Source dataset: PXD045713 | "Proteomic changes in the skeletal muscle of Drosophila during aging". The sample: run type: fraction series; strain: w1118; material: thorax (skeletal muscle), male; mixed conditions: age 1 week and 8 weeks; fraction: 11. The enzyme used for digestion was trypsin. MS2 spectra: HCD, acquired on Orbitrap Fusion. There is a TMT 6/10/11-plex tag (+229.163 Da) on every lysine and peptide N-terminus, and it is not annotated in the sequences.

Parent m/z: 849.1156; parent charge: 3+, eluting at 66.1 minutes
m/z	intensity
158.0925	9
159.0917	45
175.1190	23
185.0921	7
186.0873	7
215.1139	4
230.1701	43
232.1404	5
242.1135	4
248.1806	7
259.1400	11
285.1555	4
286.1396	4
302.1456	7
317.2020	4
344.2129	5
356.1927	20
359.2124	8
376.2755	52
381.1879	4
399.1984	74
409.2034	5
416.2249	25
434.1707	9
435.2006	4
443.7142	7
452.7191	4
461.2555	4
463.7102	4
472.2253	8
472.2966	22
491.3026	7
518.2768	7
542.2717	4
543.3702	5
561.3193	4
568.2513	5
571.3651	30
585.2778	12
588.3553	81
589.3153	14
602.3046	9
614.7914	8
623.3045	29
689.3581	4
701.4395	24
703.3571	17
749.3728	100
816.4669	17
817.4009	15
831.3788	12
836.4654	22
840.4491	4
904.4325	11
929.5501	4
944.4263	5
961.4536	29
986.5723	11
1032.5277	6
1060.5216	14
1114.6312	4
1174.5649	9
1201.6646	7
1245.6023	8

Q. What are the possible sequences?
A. SGSGANNSGVNAVSGAGLDLPDK, probability 99%

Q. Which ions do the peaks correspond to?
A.
GAG internal 186.0873
cleaved tag 230.1701
VNA internal 285.1555
GLD internal 286.1396
b1+ 317.2020
y1+ 376.2755
b3+ 461.2555
y2+ 491.3026
b4+ 518.2768
a5+ 561.3193
y3+ 588.3553
b5+ 589.3153
y4+ 701.4395
b6+ 703.3571
y5+ 816.4669
b7+ 817.4009
b8+ 904.4325
y6+ 929.5501
b9-NH3+ 944.4263
b9+ 961.4536
y7+ 986.5723
a10+ 1032.5277
b10+ 1060.5216
y9+ 1114.6312
b11+ 1174.5649
y10+ 1201.6646
b12+ 1245.6023